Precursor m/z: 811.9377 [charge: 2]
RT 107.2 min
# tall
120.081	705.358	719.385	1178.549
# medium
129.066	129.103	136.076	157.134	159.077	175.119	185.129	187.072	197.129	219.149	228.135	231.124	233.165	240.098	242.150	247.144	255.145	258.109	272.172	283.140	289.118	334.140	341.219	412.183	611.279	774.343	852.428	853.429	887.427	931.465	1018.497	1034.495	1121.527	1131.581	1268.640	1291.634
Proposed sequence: AAVMATLLFPGQEFK
Reliability: 60%
Measured neutral mass: 1621.861 Da
Annotated peaks: 705.358 (y(6)), 852.428 (y(7)), 242.150 (b(3)), 129.103 (y(1)-H2O), 283.140 (internal PGQ), 412.183 (internal PGQE), 120.081 (immonium F)

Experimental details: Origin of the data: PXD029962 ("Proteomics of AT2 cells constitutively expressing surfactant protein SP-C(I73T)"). The sample analysed here came from Mus musculus. AT2 cells isolated, proteins extracted by MPLEx, reduced, alkylated, trypsin digested, C18 desalted; nanoLC (70 cm C18) on Q Exactive HF-X, data-dependent HCD, label-free. Enzyme used for proteolysis: trypsin. The data were collected using HCD fragmentation.